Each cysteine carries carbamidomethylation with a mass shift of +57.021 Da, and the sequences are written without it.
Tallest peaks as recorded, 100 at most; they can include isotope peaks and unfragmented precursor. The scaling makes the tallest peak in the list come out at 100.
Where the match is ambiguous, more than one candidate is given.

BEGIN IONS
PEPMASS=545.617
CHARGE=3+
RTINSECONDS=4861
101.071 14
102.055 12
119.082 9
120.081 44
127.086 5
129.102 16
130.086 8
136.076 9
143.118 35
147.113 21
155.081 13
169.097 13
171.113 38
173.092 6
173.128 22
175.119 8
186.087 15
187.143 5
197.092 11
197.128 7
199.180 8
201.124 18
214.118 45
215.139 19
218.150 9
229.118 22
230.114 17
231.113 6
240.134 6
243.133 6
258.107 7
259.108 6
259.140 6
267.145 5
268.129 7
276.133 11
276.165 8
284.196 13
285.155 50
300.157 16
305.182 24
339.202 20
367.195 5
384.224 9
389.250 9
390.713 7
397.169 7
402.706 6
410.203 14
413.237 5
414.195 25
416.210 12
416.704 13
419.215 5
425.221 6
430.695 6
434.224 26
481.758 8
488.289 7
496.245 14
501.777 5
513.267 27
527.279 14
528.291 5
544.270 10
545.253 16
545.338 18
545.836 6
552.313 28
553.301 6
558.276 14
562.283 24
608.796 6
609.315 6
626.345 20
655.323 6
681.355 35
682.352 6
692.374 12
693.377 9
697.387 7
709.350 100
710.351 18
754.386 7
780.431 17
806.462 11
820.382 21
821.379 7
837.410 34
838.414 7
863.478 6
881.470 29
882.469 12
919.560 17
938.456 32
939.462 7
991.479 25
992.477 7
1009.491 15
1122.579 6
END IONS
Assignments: 147.113 -> y1 | 218.150 -> y2 | 305.182 -> y3 | 434.224 -> y4 | 562.283 -> y5 | 709.350 -> y6 | 837.410 -> y7 | 938.456 -> y8 | 1009.491 -> y9 | 1122.579 -> y10 | 214.118 -> b2 | 285.155 -> b3 | 384.224 -> b4 | 513.267 -> b5 | 626.345 -> b6 | 697.387 -> b7 | 129.102 -> y1-H2O | 130.086 -> y1-NH3 | 201.124 -> y2-NH3 | 416.210 -> y4-H2O | 820.382 -> y7-NH3 | 410.203 -> y7-H2O^2 | 991.479 -> y9-H2O | 197.092 -> b2-NH3 | 267.145 -> b3-H2O | 268.129 -> b3-NH3 | 367.195 -> b4-NH3 | 496.245 -> b5-NH3 | 780.431 -> b8-H2O | 143.118 -> AV-CO internal | 155.081 -> AT-H2O internal | 171.113 -> AV internal | 173.092 -> AT internal | 186.087 -> NA internal | 215.139 -> EI-CO internal | 229.118 -> VE internal | 230.114 -> TQ internal | 243.133 -> EI internal | 258.107 -> QE internal | 276.133 -> QF internal | 300.157 -> AVE internal | 413.237 -> AVEI internal | 414.195 -> NAVE internal | 101.071 -> imm(Q) | 102.055 -> imm(E) | 120.081 -> imm(F) | 710.351 -> y6 isotope | 821.379 -> y7-NH3 isotope | 838.414 -> y7 isotope | 939.462 -> y8 isotope | 992.477 -> y9-H2O isotope
Candidates:
#1 VNAVEIATQFQESAK | 99%
Modified residues: none; Chemical formula: C71H115N19O25; Calculated monoisotopic mass: 1633.8312 Da; Bond coverage: 13 of 14; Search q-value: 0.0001; Taxon: Marchantia polymorpha; Residues whose order the peaks leave open: V1-N2

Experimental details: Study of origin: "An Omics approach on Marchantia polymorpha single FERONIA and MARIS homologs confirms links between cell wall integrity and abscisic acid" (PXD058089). Sample organism: Marchantia polymorpha. Conditions of this sample: run type: fraction series; material: thallus with rhizoids; pooled conditions: Tak-1, Tak-2, Mpfer-1, Mpmri-1; extract: strong cation exchange fractionation; fraction: SCX fraction 6. The proteins had been digested by trypsin. Mass spectrometer: Q Exactive Plus. Fragmentation method: HCD.